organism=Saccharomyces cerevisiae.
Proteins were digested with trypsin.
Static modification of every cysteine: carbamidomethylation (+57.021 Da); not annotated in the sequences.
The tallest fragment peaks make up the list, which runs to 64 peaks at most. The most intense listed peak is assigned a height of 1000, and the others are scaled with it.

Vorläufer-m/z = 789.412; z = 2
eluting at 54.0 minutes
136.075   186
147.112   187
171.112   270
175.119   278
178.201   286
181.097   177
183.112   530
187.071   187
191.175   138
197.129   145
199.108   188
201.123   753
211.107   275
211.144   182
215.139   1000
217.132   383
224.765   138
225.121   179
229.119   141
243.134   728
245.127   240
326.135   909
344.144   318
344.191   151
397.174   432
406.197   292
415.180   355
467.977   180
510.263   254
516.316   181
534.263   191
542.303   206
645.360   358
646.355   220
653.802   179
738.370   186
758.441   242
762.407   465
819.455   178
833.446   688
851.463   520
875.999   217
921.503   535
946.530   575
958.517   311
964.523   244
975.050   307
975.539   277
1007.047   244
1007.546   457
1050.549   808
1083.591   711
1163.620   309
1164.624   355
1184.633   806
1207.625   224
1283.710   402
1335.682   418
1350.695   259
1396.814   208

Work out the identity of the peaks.
y1 +K 147.112
y4 +QQL 516.316
y5 +E 645.360
y6 +L 758.441
y7 +Y 921.503
y8 +E 1050.549
y9 +I 1163.620
b2 +EV 229.119
b3 +D 344.144
b4 +A 415.180
b2-H2O 211.107
b3-H2O 326.135
b4-H2O 397.174
b5-H2O 510.263
a2 201.123
int IEY 406.197
immonium Y 136.075
y9 13C 1164.624

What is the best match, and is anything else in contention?
EVDAIEYLEQQLK
Confidence: 0.90

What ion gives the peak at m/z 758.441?
Ion: y6. m/z: 758.441. Corresponds to the last 6 residues (LEQQLK), charge 1+.

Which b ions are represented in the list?
b2, b3 and b4.

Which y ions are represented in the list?
y1, y4, y5, y6, y7, y8 and y9.

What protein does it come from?
Calcium permeable stress-gated cation channel 1 (CSC1, Q06538), residues 352 to 364.